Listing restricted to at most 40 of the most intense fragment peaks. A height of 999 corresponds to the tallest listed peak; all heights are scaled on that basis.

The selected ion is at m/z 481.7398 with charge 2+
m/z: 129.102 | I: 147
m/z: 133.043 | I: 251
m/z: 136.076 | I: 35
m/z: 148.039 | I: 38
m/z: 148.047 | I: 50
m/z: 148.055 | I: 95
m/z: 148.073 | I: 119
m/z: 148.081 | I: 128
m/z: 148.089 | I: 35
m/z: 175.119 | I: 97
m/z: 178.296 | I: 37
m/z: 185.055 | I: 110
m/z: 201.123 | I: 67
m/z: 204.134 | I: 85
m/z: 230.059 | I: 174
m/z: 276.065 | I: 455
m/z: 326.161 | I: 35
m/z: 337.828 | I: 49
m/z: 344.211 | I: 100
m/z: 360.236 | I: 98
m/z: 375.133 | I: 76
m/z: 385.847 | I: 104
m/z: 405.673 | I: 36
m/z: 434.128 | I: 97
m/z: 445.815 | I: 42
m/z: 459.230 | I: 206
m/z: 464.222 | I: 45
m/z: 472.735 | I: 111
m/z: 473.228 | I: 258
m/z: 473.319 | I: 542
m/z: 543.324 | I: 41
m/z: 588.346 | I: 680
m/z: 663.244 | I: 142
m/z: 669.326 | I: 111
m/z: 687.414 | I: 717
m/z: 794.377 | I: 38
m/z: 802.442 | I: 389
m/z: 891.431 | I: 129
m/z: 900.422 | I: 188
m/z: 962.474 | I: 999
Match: unassigned
Measured neutral mass: 961.465 Da

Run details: The specimen is from Homo sapiens. Experimental condition: strain: Jurkat T cells with Raji B cells; material: cell lysate; extract: Strep-Tactin affinity purification of PD-1 complexes. The sample was digested using trypsin. Measurements were performed with Orbitrap Fusion Lumos as the instrument. Charge deconvolution was applied to those fragments whose charge was readable.